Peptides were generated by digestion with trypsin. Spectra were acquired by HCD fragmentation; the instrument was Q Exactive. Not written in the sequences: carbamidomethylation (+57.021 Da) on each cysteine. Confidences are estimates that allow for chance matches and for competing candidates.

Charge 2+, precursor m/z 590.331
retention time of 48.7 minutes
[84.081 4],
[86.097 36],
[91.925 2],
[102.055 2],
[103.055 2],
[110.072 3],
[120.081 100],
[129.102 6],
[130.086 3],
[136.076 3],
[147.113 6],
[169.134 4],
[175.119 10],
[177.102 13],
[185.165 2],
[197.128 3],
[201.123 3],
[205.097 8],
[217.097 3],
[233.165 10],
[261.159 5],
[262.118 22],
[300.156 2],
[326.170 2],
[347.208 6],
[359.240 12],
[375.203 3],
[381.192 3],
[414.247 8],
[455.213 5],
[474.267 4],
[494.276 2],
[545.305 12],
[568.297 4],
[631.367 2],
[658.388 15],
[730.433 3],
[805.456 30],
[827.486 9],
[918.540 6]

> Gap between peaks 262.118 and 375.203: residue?
The observed gap, 113.085, agrees with the residue mass of leucine or isoleucine (L/I), 113.084.

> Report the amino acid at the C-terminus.
It is arginine (R).

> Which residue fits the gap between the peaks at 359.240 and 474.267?
The difference is 115.027, which corresponds to aspartate (D), residue mass 115.027.

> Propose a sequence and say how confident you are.
GGFIFLADLAR
Estimated probability: 99%

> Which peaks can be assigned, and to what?
175.119 [y1+]; 359.240 [y3+]; 474.267 [y4+]; 545.305 [y5+]; 658.388 [y6+]; 805.456 [y7+]; 918.540 [y8+]; 262.118 [b3+]; 375.203 [b4+]; 347.208 [a4+]; 177.102 [internal GF-CO]; 205.097 [internal GF]; 233.165 [internal FI-CO]; 261.159 [internal FI]; 300.156 [internal LAD]; 86.097 [imm. L/I]; 120.081 [imm. F]

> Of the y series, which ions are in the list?
y1, y3, y4, y5, y6, y7 and y8.

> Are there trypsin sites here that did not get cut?
No, none.